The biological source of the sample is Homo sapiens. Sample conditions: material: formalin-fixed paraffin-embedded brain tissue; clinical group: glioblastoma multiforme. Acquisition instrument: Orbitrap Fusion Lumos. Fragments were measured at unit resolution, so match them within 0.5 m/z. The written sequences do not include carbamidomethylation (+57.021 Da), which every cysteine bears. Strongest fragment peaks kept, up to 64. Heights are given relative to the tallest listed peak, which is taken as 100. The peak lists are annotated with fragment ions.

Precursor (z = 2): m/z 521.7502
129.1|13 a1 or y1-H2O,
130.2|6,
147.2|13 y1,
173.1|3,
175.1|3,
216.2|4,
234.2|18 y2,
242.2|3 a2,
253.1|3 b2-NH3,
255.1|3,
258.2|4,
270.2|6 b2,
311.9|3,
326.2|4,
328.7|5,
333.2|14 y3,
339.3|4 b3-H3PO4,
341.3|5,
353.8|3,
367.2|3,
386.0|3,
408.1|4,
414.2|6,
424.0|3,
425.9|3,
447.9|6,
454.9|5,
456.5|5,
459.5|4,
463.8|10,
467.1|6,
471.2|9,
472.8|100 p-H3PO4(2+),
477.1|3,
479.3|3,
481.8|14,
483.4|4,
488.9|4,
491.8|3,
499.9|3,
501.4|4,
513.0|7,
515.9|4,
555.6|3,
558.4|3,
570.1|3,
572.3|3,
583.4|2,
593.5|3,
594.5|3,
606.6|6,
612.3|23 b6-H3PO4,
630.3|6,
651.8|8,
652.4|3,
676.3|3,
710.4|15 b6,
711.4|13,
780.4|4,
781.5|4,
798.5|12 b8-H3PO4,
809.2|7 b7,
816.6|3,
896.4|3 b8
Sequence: RLS(ph)SADVSK
P(correct): 80%
Runners-up: RLSS(ph)ADVSK, 15%
From protein: Syntaxin-binding protein 5-like (STXBP5L, Q9Y2K9)
Residues: 769-777
Precursor neutral mass: 1041.486 Da